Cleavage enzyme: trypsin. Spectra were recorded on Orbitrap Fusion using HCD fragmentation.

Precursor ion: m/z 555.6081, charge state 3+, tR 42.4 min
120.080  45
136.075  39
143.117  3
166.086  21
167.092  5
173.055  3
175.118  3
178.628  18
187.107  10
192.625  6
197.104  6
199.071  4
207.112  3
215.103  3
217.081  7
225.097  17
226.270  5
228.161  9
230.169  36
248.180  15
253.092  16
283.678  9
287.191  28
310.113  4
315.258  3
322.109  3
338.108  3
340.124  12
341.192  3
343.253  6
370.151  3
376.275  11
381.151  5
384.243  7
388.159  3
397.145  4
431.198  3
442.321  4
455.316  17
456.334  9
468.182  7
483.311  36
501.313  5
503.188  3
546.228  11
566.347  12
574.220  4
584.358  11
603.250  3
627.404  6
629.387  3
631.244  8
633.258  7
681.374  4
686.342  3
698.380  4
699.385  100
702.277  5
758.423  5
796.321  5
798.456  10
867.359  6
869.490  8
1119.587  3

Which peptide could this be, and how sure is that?
[+229.1629]-GPVTDVAYSHDGAF [confident]

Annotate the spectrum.
y_1 (166.086) | y_5 (546.228) | y_6 (633.258) | y_7 (796.321) | y_8 (867.359) | b_1 (287.191) | b_2 (384.243) | b_3 (483.311) | b_4 (584.358) | b_5 (699.385) | b_6 (798.456) | b_7 (869.490) | b_9 (1119.587) | b_11 2+ (686.342) | b_4-H2O (566.347) | b_5-H2O (681.374) | a_3 (455.316) | internal DG (173.055) | internal DV-CO (187.107) | internal SH-CO (197.104) | internal TD-H2O (199.071) | internal DV (215.103) | internal TD (217.081) | internal SH (225.097) | internal HD (253.092) | internal HDG (310.113) | internal SHD (340.124) | internal YSH-H2O (370.151) | internal HDGA (381.151) | internal YSH (388.159) | internal SHDG (397.145) | internal YSHD (503.188) | F immonium (120.080) | Y immonium (136.075) | cleaved tag (230.169)

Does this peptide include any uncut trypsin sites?
No site was missed.

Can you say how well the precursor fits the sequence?
The m/z calculates to 555.6088, so the error is -1.2 ppm.

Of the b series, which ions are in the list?
b1, b2, b3, b4, b5, b6, b7, b9 and b11.

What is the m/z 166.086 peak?
Peak m/z 166.086 -> y_1: the last residue (F), charge 1+.